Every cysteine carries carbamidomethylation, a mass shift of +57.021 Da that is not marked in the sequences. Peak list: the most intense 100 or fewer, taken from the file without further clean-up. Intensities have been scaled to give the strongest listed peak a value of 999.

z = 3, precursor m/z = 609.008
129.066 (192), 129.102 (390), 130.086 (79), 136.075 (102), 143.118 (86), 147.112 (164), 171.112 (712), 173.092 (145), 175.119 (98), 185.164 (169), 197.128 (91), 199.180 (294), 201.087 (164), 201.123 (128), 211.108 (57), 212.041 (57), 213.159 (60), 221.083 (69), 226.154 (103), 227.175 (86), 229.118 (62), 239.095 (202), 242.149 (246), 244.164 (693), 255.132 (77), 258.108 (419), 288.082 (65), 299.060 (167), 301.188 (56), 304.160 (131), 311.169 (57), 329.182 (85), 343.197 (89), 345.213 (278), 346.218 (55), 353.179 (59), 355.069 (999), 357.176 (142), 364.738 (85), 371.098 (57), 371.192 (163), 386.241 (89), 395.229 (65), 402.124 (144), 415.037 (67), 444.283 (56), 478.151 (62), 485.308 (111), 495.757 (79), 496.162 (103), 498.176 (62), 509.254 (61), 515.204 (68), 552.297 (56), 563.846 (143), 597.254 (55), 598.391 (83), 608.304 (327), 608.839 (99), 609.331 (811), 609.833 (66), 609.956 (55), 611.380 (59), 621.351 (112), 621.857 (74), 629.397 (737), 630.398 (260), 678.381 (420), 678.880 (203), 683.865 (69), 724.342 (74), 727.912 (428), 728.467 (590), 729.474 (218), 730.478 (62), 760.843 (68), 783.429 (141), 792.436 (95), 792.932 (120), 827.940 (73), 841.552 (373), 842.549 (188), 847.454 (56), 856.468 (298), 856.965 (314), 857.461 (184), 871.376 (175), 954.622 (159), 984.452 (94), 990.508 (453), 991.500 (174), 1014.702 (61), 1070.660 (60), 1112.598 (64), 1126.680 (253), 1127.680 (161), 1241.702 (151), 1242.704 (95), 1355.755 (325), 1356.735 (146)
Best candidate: IGAEVNDGDLLVGKVTPK
How sure: 0.99
Elemental formula: C80H137N21O27 | Calculated monoisotopic mass: 1823.9993 Da | Cleavages seen: 15 of 17 | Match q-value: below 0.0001 | Source protein: DNA-directed RNA polymerase subunit beta (rpoB, A0ABM5M3Q1) | Position in protein: 832-849 | Protein's organism: Bacillus atrophaeus | Observed mass: 1824.002 Da | Residues the ladder does not order: G8-D9, G13-K14
Fragment ions:
* 129.066 = int. GA
* 129.102 = y1-H2O
* 130.086 = y1-NH3
* 143.118 = a2
* 147.112 = y1
* 171.112 = b2
* 173.092 = int. AE-CO
* 185.164 = int. LV-CO
* 199.180 = int. LL-CO
* 201.087 = int. AE
* 201.123 = int. VT
* 211.108 = int. EV-H2O
* 213.159 = int. LV
* 226.154 = y2-H2O
* 227.175 = int. LL
* 229.118 = int. EV
* 242.149 = b3
* 244.164 = y2
* 258.108 = int. GAE
* 288.082 = int. DGD
* 343.197 = a4
* 345.213 = y3
* 346.218 = y3 13C
* 353.179 = b4-H2O
* 357.176 = int. GAEV
* 364.738 = y7++
* 371.192 = b4
* 386.241 = int. GKVT
* 402.124 = int. NDGD
* 444.283 = y4
* 563.846 = y11++
* 611.380 = y6-H2O
* 621.351 = y12++
* 621.857 = y12++ 13C
* 629.397 = y6
* 630.398 = y6 13C
* 678.381 = y13++
* 678.880 = y13++ 13C
* 727.912 = y14++
* 728.467 = y7
* 729.474 = y7 13C
* 730.478 = y7 13C2
* 783.429 = y15-H2O++
* 792.436 = y15++
* 792.932 = y15++ 13C
* 827.940 = y16++
* 841.552 = y8
* 842.549 = y8 13C
* 847.454 = y17-H2O++
* 856.468 = y17++
* 856.965 = y17++ 13C
* 857.461 = y17++ 13C2
* 871.376 = b9
* 954.622 = y9
* 984.452 = b10
* 1126.680 = y11
* 1127.680 = y11 13C
* 1241.702 = y12
* 1242.704 = y12 13C
* 1355.755 = y13

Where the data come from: Species of origin: Bacillus atrophaeus ATCC 9372. Digestion was done with trypsin. Spectra were acquired on Q Exactive HF.